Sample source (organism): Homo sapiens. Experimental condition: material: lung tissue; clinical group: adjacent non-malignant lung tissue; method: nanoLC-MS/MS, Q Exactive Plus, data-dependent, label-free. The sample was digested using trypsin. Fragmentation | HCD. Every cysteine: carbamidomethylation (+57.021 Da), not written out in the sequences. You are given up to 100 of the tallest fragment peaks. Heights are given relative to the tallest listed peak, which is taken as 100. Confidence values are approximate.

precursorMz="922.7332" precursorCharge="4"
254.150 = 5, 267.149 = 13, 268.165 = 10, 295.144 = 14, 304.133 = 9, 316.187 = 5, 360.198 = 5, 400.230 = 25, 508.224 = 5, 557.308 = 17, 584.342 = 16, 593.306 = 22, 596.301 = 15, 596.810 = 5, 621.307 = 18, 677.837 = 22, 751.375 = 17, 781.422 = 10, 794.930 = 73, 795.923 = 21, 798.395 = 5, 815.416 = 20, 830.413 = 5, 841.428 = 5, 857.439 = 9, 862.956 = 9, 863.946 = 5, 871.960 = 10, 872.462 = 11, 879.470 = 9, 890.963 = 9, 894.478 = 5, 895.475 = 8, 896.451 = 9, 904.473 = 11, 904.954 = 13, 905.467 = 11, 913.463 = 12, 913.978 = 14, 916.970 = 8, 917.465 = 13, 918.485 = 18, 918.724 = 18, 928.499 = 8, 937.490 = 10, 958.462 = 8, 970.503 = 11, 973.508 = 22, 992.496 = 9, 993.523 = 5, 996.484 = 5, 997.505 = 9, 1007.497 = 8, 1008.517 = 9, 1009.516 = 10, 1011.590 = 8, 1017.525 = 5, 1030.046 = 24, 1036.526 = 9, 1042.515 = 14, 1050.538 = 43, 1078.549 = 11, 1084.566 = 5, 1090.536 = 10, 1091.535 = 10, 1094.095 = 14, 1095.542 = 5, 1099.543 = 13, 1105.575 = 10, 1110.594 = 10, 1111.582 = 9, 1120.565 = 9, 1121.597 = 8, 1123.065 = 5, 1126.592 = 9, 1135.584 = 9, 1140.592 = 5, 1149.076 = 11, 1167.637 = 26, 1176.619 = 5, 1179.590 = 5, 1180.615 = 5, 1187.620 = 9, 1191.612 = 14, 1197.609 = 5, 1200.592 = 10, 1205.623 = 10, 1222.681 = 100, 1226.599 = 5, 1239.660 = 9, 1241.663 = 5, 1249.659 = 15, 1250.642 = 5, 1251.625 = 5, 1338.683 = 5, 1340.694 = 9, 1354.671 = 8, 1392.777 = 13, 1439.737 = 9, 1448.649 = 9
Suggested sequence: KGPQVRDWSHYFKIIEDLRAQIFANTVDNAR
Reliability: 90%
Other contenders: none
Theoretical neutral mass: 3686.9070 Da; Share of listed intensity explained: 35%; Bonds covered: 11 of 30; From protein: Keratin, type I cytoskeletal 18 (KRT18, P05783); Residues: 119-149; Species: Homo sapiens; Residues whose order the peaks leave open: K1-D7, W8-H10, E16-D17, L18-Q21, F23-D28, N29-R31
Fragment ions: 794.930 y(14)^2+ | 1050.538 b(17)^2+ | 1167.637 y(20)^2+ | 1030.046 y(18)^2+ | 677.837 b(11)^2+ | 973.508 y(17)^2+ | 815.416 b(13)^2+ | 918.485 p-17^4+ | 751.375 b(12)^2+ | 596.301 b(10)^2+ | 1094.095 y(19)^2+ | 1191.612 b(10) | 917.465 y(16)^2+ M+1 | 872.462 b(14)^2+ M+1 | 781.422 b(7) | 871.960 b(14)^2+ | 862.956 b(14)-18^2+ | 1120.565 y(10) | 1036.526 b(9)-18 | 916.970 y(16)^2+ | 1007.497 y(9) | 928.499 b(15)^2+ | 1354.671 b(11) | 894.478 b(22)^3+ | 360.198 y(3) | 1176.619 b(19)-17^2+